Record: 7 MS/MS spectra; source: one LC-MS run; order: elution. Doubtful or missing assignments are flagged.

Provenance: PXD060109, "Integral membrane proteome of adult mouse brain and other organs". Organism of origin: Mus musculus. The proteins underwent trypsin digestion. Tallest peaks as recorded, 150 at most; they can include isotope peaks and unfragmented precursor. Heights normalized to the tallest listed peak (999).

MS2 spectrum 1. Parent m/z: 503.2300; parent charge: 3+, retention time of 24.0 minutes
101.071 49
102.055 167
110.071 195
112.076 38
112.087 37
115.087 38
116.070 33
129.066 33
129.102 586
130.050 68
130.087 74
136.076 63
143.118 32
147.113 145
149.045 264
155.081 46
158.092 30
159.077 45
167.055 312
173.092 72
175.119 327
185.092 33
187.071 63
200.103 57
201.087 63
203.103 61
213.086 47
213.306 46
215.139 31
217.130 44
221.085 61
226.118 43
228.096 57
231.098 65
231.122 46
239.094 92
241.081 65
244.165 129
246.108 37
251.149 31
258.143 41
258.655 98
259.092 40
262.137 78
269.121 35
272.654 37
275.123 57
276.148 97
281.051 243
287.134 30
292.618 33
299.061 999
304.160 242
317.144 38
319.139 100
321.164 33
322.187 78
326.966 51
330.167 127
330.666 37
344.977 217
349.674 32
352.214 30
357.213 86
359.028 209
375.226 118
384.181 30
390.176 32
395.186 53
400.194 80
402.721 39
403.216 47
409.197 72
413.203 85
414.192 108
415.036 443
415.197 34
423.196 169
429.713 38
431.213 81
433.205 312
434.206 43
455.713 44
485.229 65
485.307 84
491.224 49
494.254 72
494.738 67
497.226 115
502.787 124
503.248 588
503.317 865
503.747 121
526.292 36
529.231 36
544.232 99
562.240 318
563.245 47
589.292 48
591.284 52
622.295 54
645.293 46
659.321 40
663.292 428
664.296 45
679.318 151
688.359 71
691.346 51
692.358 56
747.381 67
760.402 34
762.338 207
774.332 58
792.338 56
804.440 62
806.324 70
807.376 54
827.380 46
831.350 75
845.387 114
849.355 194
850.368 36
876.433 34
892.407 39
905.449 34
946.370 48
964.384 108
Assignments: 175.119 y1+; 304.160 y2+; 433.205 y3+; 562.240 y4+; 663.292 y5+; 792.338 y6+; 849.355 y7+; 964.384 y8+; 431.213 b3+; 272.654 b4++; 659.321 b5+; 330.167 b5++; 845.387 b7+; 423.196 b7++; 158.092 y1-NH3+; 287.134 y2-NH3+; 544.232 y4-H2O+; 645.293 y5-H2O+; 774.332 y6-H2O+; 831.350 y7-H2O+; 946.370 y8-H2O+; 276.148 b2-H2O+; 413.203 b3-H2O+; 414.192 b3-NH3+; 526.292 b4-H2O+; 321.164 b5-H2O++; 349.674 b6-H2O++; 827.380 b7-H2O+; 529.231 b9-H2O++; 129.102 a1+; 403.216 a3+; 497.226 precursor-H2O+++; 102.055 imm E; 110.071 imm H; 112.087 imm R-NH3; 330.666 b5++ isotope; 415.197 b3-NH3+ isotope; 434.206 y3+ isotope; 563.245 y4+ isotope; 664.296 y5+ isotope
Proposed peptide: [+27.9949]-KHHLDGETEEER (doubtful) / K[+27.9949]HHLDGETEEER (doubtful)
Localization is not certain.

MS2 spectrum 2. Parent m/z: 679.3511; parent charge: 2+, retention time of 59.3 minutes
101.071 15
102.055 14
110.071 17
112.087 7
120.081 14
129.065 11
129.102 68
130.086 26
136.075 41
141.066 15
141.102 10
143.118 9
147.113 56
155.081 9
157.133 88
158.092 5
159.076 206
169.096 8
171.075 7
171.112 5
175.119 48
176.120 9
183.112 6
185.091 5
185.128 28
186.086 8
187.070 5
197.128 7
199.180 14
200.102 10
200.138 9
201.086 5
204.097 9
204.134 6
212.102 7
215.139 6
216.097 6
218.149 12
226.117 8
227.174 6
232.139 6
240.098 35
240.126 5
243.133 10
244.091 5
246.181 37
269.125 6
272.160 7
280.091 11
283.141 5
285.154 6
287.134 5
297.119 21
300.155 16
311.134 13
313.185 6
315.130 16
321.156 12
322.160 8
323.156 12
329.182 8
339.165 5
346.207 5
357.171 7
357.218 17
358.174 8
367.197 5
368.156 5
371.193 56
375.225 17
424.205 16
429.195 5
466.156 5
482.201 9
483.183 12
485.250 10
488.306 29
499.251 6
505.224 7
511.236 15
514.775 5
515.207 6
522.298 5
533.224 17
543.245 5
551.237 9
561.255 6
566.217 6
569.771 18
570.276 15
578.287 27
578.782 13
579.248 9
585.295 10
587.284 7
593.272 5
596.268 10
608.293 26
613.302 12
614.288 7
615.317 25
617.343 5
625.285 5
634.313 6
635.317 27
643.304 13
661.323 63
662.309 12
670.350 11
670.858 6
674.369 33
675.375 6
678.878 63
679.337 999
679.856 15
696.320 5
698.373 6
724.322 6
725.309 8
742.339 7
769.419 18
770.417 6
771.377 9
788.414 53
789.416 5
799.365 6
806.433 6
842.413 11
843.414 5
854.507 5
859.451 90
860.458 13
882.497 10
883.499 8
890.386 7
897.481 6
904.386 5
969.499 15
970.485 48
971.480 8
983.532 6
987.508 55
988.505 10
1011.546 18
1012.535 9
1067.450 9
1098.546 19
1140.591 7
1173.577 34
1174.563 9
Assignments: 147.113 y1+; 246.181 y2+; 375.225 y3+; 488.306 y4+; 674.369 y6+; 788.414 y7+; 859.451 y8+; 987.508 y9+; 1173.577 y10+; 587.284 y10++; 185.128 b2+; 371.193 b3+; 499.251 b4+; 129.102 y1-H2O+; 130.086 y1-NH3+; 969.499 y9-H2O+; 970.485 y9-NH3+; 485.250 y9-H2O++; 578.287 y10-H2O++; 635.317 y11-NH3++; 724.322 b7-NH3+; 157.133 a2+; 670.350 precursor-H2O++; 300.155 internal-GEL; 429.195 internal-GELE; 101.071 imm Q; 102.055 imm E; 670.858 precursor-H2O++ isotope; 675.375 y6+ isotope; 789.416 y7+ isotope; 860.458 y8+ isotope; 971.480 y9-NH3+ isotope; 988.505 y9+ isotope
Proposed peptide: ALE[+57.0215]QANGELEVK (fairly confident)
Molecular formula: C57H96N16O22
Precursor mass error: -0.6 ppm
Explained intensity: 27%
Protein: Keratin, type I cytoskeletal 19 (Krt19, P19001)

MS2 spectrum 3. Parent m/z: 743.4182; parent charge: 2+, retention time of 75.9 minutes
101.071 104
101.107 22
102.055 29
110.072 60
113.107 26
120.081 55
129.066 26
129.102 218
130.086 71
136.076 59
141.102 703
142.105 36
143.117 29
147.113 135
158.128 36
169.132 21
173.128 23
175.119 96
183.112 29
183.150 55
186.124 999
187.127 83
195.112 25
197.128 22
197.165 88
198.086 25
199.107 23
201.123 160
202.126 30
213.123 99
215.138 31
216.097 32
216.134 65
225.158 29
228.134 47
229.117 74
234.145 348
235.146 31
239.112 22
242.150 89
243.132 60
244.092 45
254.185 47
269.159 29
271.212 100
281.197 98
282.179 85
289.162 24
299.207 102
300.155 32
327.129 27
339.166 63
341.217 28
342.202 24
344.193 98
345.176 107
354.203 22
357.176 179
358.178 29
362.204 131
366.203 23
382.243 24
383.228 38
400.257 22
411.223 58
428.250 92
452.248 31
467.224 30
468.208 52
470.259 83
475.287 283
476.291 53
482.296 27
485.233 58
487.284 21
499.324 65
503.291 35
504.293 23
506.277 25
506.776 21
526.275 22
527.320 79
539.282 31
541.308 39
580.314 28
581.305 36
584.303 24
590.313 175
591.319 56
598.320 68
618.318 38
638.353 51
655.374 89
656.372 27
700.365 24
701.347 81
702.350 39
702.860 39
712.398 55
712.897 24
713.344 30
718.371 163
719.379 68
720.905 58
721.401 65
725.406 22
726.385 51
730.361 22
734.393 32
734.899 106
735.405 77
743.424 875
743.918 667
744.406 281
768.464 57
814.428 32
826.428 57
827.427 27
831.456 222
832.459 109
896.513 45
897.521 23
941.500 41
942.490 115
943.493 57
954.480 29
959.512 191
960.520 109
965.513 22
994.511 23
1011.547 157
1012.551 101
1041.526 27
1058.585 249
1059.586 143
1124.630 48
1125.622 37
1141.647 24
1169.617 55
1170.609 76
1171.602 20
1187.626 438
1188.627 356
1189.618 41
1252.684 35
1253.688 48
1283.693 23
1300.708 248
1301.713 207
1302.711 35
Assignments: 147.113 y1+; 234.145 y2+; 362.204 y3+; 475.287 y4+; 590.313 y5+; 718.371 y6+; 831.456 y7+; 959.512 y8+; 1058.585 y9+; 1187.626 y10+; 1300.708 y11+; 186.124 b1+; 299.207 b2+; 428.250 b3+; 527.320 b4+; 655.374 b5+; 768.464 b6+; 896.513 b7+; 1011.547 b8+; 506.277 b8++; 1124.630 b9+; 1252.684 b10+; 129.102 y1-H2O+; 130.086 y1-NH3+; 216.134 y2-H2O+; 344.193 y3-H2O+; 345.176 y3-NH3+; 700.365 y6-H2O+; 701.347 y6-NH3+; 814.428 y7-NH3+; 941.500 y8-H2O+; 942.490 y8-NH3+; 1169.617 y10-H2O+; 1170.609 y10-NH3+; 1283.693 y11-NH3+; 281.197 b2-H2O+; 282.179 b2-NH3+; 411.223 b3-NH3+; 638.353 b5-NH3+; 994.511 b8-NH3+; 158.128 a1+; 271.212 a2+; 400.257 a3+; 499.324 a4+; 734.899 precursor-NH3++; 198.086 internal-QS-H2O; 201.123 internal-EV-CO; 215.138 internal-LE-CO; 216.097 internal-QS; 228.134 internal-VQ; 229.117 internal-EV; 242.150 internal-QL; 243.132 internal-LE; 244.092 internal-QD; 339.166 internal-EVQ-H2O; 341.217 internal-VQL; 342.202 internal-LEV; 357.176 internal-EVQ; 470.259 internal-LEVQ; 485.233 internal-QLQD; 101.071 imm Q; 101.107 imm K; 102.055 imm E; 187.127 b1+ isotope; 202.126 internal-EV-CO isotope; 235.146 y2+ isotope; 358.178 internal-EVQ isotope; 476.291 y4+ isotope; 506.776 b8++ isotope; 591.319 y5+ isotope; 656.372 b5+ isotope; 702.350 y6-NH3+ isotope; 719.379 y6+ isotope; 735.405 precursor-NH3++ isotope; 832.459 y7+ isotope; 897.521 b7+ isotope; 943.493 y8-NH3+ isotope; 960.520 y8+ isotope; 1012.551 b8+ isotope; 1059.586 y9+ isotope; 1188.627 y10+ isotope; 1253.688 b10+ isotope; 1301.713 y11+ isotope; 1302.711 y11+ 2nd isotope
Proposed peptide: [+57.0215]-KLEVQLQDLQSK (leaning) / K[+57.0215]LEVQLQDLQSK (doubtful)
Localization is not certain.
Protein: Myosin-11 (Myh11, O08638)

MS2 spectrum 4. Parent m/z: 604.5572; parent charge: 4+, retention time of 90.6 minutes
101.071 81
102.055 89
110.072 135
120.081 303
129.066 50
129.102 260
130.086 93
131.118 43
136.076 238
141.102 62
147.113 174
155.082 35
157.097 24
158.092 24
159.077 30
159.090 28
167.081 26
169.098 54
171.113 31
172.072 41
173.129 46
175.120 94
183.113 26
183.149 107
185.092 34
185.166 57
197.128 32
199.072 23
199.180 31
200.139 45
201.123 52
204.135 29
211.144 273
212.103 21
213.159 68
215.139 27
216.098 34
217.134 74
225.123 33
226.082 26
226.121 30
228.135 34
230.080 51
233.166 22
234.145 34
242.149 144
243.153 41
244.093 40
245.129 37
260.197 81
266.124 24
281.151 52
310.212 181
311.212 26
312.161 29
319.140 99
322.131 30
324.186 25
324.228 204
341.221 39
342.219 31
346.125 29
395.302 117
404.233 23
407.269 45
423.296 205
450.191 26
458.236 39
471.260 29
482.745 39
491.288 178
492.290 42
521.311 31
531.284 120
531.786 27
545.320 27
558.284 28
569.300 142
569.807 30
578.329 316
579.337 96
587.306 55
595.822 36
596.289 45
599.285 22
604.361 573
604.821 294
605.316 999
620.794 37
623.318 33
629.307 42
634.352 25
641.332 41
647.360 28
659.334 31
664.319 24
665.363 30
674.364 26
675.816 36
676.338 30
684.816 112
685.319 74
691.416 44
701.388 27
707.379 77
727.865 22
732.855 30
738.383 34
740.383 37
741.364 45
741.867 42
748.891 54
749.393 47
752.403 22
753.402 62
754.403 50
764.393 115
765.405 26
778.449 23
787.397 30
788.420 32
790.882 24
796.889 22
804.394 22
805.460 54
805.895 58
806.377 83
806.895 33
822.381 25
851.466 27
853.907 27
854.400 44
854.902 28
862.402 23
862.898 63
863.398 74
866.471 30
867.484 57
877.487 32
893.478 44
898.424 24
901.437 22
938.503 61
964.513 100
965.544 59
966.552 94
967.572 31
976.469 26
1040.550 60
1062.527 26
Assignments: 147.113 y1+; 260.197 y2+; 407.269 y3+; 204.135 y3++; 521.311 y4+; 578.329 y5+; 691.416 y6+; 805.460 y7+; 342.219 b3+; 471.260 b4+; 558.284 b5+; 659.334 b6+; 787.397 b7+; 901.437 b8+; 620.794 b10++; 684.816 b11++; 741.364 b12++; 805.895 b13++; 862.898 b14++; 129.102 y1-H2O+; 130.086 y1-NH3+; 281.151 y5-NH3++; 788.420 y7-NH3+; 748.891 y12-H2O++; 211.144 b2-NH3+; 641.332 b6-H2O+; 675.816 b11-H2O++; 732.855 b12-NH3++; 796.889 b13-H2O++; 853.907 b14-H2O++; 854.400 b14-NH3++; 319.140 internal-GNF; 101.071 imm Q; 102.055 imm E; 110.072 imm H; 120.081 imm F; 159.090 imm W; 579.337 y5+ isotope; 685.319 b11++ isotope; 741.867 b12++ isotope; 749.393 y12-H2O++ isotope; 854.902 b14-NH3++ isotope; 863.398 b14++ isotope
Proposed peptide: KVNESTQNW[+15.9949]HQLENIGNFIK (tentative) / KVNESTQNWH[+15.9949]QLENIGNFIK (doubtful)
Localization is not certain.

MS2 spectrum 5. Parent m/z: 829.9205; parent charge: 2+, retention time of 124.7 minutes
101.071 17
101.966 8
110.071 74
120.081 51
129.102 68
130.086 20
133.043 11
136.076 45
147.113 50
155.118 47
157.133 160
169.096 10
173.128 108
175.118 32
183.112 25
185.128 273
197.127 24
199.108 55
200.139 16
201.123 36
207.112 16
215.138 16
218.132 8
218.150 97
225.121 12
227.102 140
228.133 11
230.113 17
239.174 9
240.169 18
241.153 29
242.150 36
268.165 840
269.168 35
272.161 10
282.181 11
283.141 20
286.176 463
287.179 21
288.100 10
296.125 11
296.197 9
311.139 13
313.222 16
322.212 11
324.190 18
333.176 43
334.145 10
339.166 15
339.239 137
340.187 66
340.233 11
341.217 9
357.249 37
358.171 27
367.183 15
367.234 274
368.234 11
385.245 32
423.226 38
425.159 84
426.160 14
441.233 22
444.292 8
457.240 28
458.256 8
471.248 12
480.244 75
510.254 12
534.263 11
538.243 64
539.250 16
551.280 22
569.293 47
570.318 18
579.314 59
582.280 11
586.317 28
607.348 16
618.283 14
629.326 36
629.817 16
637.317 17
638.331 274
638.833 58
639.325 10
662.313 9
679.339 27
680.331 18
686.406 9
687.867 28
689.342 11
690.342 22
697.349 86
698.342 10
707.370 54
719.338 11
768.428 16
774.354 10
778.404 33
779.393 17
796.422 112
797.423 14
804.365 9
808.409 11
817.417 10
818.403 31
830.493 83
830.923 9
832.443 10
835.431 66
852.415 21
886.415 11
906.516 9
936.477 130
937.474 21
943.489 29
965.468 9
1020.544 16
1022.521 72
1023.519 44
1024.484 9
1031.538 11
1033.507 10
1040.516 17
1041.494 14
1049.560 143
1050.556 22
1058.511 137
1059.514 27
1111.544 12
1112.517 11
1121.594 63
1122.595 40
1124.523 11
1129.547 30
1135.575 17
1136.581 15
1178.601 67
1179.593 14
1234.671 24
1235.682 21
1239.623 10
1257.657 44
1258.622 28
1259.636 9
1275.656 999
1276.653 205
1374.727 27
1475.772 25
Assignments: -
Proposed peptide: no peptide assigned

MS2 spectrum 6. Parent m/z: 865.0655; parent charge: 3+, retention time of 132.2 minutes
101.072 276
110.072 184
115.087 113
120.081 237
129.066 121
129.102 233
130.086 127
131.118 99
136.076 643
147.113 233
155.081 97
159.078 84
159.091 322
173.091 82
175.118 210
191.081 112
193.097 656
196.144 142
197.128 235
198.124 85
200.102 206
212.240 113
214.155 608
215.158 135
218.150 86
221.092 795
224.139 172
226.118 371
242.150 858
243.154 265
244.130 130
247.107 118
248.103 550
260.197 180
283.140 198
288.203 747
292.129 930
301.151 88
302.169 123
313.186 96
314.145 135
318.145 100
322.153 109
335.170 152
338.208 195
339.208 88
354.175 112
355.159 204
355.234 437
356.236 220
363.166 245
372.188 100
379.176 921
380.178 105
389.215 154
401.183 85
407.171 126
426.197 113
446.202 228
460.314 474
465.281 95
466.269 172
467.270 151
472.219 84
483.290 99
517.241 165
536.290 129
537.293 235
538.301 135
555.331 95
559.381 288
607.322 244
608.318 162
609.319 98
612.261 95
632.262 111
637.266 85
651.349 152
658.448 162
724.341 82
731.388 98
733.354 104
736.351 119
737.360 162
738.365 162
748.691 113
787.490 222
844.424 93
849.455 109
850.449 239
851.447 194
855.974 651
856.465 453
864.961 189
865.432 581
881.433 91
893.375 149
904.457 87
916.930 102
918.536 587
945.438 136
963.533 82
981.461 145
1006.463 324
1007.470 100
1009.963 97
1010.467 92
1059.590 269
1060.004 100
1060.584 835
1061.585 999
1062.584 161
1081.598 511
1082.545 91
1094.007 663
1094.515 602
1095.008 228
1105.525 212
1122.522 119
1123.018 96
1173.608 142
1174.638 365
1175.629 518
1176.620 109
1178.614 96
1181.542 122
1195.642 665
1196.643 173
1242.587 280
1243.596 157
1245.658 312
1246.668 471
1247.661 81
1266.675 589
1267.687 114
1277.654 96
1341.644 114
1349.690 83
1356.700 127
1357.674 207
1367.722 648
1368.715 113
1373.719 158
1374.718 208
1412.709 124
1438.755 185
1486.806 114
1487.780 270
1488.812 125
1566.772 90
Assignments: -
Proposed peptide: unknown

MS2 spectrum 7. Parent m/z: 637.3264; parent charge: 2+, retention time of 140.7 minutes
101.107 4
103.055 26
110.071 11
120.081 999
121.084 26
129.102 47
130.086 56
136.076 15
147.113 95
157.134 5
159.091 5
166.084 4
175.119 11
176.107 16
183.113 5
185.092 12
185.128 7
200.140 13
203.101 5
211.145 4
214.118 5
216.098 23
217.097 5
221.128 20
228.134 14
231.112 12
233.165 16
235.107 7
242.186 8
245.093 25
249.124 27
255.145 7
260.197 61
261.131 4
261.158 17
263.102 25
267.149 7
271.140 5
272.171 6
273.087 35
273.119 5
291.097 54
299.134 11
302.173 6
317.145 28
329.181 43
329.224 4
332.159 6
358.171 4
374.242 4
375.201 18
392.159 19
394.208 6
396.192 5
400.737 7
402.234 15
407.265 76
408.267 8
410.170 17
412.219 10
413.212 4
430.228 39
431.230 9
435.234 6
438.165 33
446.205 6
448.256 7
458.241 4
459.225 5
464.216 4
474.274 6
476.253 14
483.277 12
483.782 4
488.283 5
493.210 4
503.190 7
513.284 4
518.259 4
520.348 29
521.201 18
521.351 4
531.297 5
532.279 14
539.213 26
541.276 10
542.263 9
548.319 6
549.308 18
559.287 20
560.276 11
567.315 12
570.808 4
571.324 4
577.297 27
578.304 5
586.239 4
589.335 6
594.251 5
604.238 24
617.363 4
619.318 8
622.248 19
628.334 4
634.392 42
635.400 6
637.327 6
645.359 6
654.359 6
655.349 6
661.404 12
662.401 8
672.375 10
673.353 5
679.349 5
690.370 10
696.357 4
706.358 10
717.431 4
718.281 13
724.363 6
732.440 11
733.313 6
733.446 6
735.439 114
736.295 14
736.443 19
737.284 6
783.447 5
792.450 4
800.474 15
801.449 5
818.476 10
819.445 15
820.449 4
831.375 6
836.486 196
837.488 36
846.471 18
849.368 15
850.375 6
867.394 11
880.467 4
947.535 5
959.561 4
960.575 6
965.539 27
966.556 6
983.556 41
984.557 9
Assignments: 147.113 y1+; 260.197 y2+; 407.265 y3+; 520.348 y4+; 634.392 y5+; 735.439 y6+; 836.486 y7+; 983.556 y8+; 291.097 b2+; 438.165 b3+; 539.213 b4+; 867.394 b7+; 129.102 y1-H2O+; 130.086 y1-NH3+; 242.186 y2-H2O+; 617.363 y5-NH3+; 717.431 y6-H2O+; 818.476 y7-H2O+; 965.539 y8-H2O+; 483.277 y8-H2O++; 273.087 b2-H2O+; 521.201 b4-H2O+; 622.248 b5-H2O+; 736.295 b6-H2O+; 737.284 b6-NH3+; 263.102 a2+; 410.170 a3+; 637.327 precursor++; 185.092 internal-TT-H2O; 200.140 internal-NL-CO; 203.101 internal-TT; 216.098 internal-TN; 221.128 internal-FT-CO; 228.134 internal-NL; 231.112 internal-FT-H2O; 233.165 internal-LF-CO; 249.124 internal-FT; 261.158 internal-LF; 299.134 internal-TTN-H2O; 317.145 internal-TTN; 329.181 internal-TNL; 374.242 internal-LFL; 375.201 internal-NLF; 396.192 internal-FFT; 430.228 internal-TTNL; 464.216 internal-FTTN; 476.253 internal-TNLF; 488.283 internal-NLFL; 101.107 imm K; 120.081 imm F; 121.084 imm F isotope; 408.267 y3+ isotope; 431.230 internal-TTNL isotope; 483.782 y8-H2O++ isotope; 521.351 y4+ isotope; 635.400 y5+ isotope; 736.443 y6+ isotope; 837.488 y7+ isotope; 984.557 y8+ isotope
Proposed peptide: [+27.9949]-DFFTTNLFLK (fairly confident)
Molecular formula: C62H88N12O17
Precursor mass error: -0.6 ppm
Explained intensity: 77%
Protein: Uroplakin-1b (Upk1b, Q9Z2C6)